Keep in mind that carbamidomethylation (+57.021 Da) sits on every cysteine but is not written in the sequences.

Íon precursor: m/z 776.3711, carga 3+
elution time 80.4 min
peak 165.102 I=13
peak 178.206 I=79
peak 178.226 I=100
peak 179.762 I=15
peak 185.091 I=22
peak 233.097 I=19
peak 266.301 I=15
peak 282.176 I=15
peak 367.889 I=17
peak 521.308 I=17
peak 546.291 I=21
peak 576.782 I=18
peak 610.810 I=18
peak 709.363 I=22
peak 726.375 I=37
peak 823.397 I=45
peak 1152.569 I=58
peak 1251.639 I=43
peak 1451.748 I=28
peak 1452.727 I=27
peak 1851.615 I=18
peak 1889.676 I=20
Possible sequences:
#1 EMESNWVSLVSK[+114.0429]NYEIER	90%
Elemental formula: C100H155N27O35S
Theoretical neutral mass: 2326.0900 Da
Precursor error: +0.6 ppm
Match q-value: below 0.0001
Protein's organism: Homo sapiens
Residues the ladder does not order: E1-V7, S8-L9, S11-K12, E15-R18
Peaks accounted for:
- 233.097: a2
- 546.291: y4
- 576.782: y8 2+
- 709.363: y5
- 726.375: y11 2+
- 823.397: y6
- 1152.569: y8
- 1251.639: y9
- 1451.748: y11

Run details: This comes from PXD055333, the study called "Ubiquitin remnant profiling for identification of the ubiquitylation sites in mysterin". The sample was obtained from Homo sapiens. Experimental condition: strain: HEK293T; material: cells; genotype: mysterin RING finger mutant (H4014N) overexpression; extract: K-ε-GG ubiquitin remnant peptide enrichment. The protein sample was treated with trypsin for digestion. Mass spectrometer Orbitrap Fusion Lumos, fragmentation HCD.